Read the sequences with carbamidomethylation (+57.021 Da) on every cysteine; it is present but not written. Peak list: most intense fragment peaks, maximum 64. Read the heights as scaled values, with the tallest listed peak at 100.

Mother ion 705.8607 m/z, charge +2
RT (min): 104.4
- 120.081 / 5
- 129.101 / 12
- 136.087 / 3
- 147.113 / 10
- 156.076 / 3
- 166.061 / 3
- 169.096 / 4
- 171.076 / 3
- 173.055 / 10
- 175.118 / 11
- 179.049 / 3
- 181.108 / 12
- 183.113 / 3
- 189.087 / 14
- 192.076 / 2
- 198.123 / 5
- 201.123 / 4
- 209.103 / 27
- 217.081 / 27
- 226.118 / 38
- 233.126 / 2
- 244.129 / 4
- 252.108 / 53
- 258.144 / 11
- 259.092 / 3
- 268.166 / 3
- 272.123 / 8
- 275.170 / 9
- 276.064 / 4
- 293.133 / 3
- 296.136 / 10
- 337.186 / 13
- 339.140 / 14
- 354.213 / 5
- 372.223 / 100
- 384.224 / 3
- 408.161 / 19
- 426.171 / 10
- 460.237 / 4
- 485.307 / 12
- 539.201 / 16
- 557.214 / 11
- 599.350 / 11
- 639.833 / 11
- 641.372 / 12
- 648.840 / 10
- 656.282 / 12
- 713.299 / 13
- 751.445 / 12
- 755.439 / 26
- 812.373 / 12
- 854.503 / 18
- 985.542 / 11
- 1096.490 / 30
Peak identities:
mz,ion
129.101,y1-H2O
147.113,y1
198.123,int PQ-CO
226.118,int PQ
252.108,b2
258.144,y2-NH3
275.170,y2
339.140,b3
354.213,y3-H2O
372.223,y3
384.224,int GVNL
408.161,b4-H2O
426.171,b4
485.307,y4
539.201,b5-H2O
557.214,b5
599.350,y5
639.833,y12-H2O++
648.840,y12++
656.282,b6
713.299,b7
755.439,y7
812.373,b8
854.503,y8
985.542,y9
Shortlist:
  (carb)-AHSSMVGVNLPQK - 0.90
PTMs: carbamylation on the N-terminus
Elemental formula: C59H99N19O19S
Intensity explained: 65%
Bond coverage: 12 of 12
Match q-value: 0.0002
Source protein: Phosphoglycerate kinase 1 (PGK1, P00558)
Species: Homo sapiens
Stretches of unproven order: none

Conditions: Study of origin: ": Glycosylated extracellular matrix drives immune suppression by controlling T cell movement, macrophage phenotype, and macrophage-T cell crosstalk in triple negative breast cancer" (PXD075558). Organism(s): Homo sapiens. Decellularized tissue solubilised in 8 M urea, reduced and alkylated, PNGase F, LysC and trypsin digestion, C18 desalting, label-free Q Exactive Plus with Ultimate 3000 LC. Proteolytic enzyme: trypsin.